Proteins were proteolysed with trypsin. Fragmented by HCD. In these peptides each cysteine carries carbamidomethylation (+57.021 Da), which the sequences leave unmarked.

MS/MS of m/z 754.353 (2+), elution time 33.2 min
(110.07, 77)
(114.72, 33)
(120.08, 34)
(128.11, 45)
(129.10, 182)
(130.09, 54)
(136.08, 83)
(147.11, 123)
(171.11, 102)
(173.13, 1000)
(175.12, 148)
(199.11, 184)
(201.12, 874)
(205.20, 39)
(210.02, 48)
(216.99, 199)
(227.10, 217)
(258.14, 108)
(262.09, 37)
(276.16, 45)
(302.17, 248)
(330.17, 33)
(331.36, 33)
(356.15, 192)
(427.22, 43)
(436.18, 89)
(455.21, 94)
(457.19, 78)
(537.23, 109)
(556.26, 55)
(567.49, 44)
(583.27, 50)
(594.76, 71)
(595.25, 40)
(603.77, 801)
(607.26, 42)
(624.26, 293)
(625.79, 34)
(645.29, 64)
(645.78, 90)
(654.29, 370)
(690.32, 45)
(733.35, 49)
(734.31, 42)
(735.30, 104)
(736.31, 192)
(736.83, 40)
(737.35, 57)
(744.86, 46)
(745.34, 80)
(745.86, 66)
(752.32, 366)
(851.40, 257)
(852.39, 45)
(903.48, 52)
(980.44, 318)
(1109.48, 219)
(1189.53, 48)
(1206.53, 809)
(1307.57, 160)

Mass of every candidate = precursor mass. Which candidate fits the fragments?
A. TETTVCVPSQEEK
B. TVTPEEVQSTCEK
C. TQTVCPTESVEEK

B: TVTPEEVQSTCEK.

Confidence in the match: 99%
Ions assigned: 129.10 [y1-H2O], 130.09 [y1-NH3], 147.11 [y1], 171.11 [int(TP-CO)], 173.13 [a2], 199.11 [int(TP)], 201.12 [b2], 227.10 [int(PE)], 258.14 [y2-H2O], 262.09 [int(TC)], 276.16 [y2], 302.17 [b3], 356.15 [int(PEE)], 427.22 [int(VTPE)], 436.18 [y3], 455.21 [int(PEEV)], 457.19 [int(TPEE)], 537.23 [y4], 583.27 [int(PEEVQ)], 594.76 [y10-H2O²⁺], 603.77 [y10²⁺], 624.26 [y5], 645.29 [y11-H2O²⁺], 645.78 [y11-NH3²⁺], 654.29 [y11²⁺], 734.31 [y6-H2O], 735.30 [y6-NH3], 745.34 [p-H2O²⁺], 752.32 [y6], 851.40 [y7], 980.44 [y8], 1109.48 [y9], 1206.53 [y10], 1307.57 [y11]